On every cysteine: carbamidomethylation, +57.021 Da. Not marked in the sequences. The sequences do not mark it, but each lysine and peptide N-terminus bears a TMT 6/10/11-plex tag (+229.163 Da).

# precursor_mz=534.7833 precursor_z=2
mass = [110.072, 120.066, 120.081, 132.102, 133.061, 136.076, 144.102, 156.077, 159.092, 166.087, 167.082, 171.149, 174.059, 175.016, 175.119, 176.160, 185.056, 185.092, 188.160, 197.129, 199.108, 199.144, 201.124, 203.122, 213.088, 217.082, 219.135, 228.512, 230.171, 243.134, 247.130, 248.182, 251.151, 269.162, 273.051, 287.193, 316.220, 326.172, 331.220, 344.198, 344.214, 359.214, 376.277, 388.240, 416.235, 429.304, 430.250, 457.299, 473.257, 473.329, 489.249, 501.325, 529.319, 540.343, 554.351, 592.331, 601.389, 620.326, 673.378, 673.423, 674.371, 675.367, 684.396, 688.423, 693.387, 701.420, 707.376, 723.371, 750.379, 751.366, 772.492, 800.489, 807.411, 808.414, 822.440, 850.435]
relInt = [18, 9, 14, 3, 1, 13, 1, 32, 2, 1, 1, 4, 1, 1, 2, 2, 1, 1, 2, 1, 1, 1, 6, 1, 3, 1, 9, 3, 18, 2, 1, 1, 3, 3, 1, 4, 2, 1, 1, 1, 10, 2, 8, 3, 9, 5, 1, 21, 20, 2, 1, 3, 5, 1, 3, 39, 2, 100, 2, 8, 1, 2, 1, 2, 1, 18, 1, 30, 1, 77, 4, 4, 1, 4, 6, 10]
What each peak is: 120.066 y(1)+ +T, 219.135 y(2)+ +V, 287.193 b(1)+ +G, 416.235 b(2)+ +E, 473.257 b(3)+ +G, 620.326 b(4)+ +F, 751.366 b(5)+ +M, 850.435 b(6)+ +V, 201.124 y(2)-H2O+, 388.240 a(2)+, 592.331 a(4)+, 723.371 a(5)+, 822.440 a(6)+, 171.149 int(VV-CO), 199.144 int(VV), 120.081 imm(F), 230.171 tag ion
Best hit: GEGFMVVT
Confidence: secure
Lower-ranked matches: none in contention
PTMs: only the fixed ones
Calculated monoisotopic mass: 1067.5524 Da
Error: -0.4 ppm
Explained intensity: 61%
Protein match: Plasma membrane ATPase 1 (PMA1, P05030)
Species: Saccharomyces cerevisiae
Precursor neutral mass: 1067.552 Da
Stretches of unproven order: none

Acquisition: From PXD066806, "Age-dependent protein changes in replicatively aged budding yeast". Organism of origin: Saccharomyces cerevisiae. Conditions of this sample: strain: BY4743 (diploid); material: isolated nuclei. Proteins were cut into peptides with trypsin. Analysis was carried out on Q Exactive.